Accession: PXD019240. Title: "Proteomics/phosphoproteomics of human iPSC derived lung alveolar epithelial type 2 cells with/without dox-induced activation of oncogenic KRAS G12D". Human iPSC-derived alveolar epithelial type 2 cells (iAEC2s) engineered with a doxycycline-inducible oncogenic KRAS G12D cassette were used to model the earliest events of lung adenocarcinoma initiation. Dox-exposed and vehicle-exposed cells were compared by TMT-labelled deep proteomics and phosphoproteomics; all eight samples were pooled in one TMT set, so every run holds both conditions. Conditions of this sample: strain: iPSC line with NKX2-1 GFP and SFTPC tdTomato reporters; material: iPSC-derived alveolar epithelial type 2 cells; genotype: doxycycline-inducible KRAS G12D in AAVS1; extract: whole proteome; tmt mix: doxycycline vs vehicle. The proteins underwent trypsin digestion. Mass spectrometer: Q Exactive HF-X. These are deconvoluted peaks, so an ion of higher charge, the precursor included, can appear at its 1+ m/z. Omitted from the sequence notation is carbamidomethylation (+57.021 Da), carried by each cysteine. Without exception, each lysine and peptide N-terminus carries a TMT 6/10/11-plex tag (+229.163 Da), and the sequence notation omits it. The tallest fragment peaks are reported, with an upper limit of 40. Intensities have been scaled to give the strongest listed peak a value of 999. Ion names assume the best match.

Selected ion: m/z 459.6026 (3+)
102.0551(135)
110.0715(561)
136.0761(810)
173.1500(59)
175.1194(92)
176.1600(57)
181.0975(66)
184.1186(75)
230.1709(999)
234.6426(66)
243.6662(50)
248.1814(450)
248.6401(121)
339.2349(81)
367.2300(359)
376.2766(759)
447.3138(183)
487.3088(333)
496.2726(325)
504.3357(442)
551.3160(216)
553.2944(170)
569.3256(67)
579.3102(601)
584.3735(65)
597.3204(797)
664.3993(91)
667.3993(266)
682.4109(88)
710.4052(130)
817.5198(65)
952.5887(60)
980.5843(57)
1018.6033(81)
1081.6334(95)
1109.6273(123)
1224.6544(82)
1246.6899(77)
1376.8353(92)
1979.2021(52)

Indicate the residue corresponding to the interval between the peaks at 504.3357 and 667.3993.
The gap amounts to 163.0636; the matching residue is tyrosine (Y) at residue mass 163.0633.

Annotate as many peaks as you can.
y1 +K 376.2766 | y2 +Q 504.3357 | y3 +Y 667.3993 | b1 +H 367.2300 | b1++ 184.1186 | b2 +E 496.2726 | b2++ 248.6401 | b3 +T 597.3204 | b4 +L 710.4052 | y2-NH3 487.3088 | b3-H2O 579.3102 | a1 339.2349 | a3 569.3256 | a4 682.4109 | imm. E 102.0551 | imm. H 110.0715 | imm. Y 136.0761 | intact tag 230.1709

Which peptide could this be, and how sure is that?
HETLYQK
Confidence: confident, 99%